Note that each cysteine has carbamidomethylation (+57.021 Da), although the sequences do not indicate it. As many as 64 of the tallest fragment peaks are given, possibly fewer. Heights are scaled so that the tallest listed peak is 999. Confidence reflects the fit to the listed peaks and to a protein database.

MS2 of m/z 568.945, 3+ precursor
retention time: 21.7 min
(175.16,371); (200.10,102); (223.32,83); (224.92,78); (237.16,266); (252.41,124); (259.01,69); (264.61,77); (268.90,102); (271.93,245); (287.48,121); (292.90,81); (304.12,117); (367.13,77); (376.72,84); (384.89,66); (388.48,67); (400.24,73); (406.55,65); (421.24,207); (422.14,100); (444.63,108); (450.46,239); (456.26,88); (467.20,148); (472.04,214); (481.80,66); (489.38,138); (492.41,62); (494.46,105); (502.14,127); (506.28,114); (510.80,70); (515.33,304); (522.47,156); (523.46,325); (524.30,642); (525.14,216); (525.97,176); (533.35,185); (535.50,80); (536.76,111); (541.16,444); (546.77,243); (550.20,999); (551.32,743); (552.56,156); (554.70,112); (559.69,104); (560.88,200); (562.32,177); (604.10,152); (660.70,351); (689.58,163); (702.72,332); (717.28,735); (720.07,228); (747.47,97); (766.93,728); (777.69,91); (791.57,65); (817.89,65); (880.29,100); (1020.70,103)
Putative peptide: TAVLNADDETIHSYR [0.99]
Mods: none; Formula: C72H113N21O27; Calculated monoisotopic mass: 1703.8115 Da; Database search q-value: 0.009; Source protein: UDP-N-acetylmuramyl-tripeptide synthetase (murE, A0A2T5IMI4); Precursor neutral mass: 1703.813 Da; Order not shown by the fragments: A6-D7, D8-I11, H12-Y14
Annotated peaks:
  175.16 y1
  367.13 b4-H2O
  456.26 b9-H2O²⁺
  510.80 y8²⁺
  535.50 y14³⁺
  562.32 y4
  604.10 y10²⁺
  660.70 y11²⁺
  717.28 y12²⁺
  766.93 y13²⁺
  1020.70 y8

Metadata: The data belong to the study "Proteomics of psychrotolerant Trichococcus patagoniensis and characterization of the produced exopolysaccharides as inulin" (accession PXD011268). Taxonomy: Trichococcus patagoniensis. Recorded for this sample: strain: DSM 18806T; material: cells; treatment: growth at 30 °C; extract: French press lysate, in-gel tryptic digest; fraction: gel slice b. The protease used was trypsin. The peptide ions were fragmented by CID; the mass spectrometer was LTQ Orbitrap. Fragment masses are of low resolution, good to about 0.5 m/z.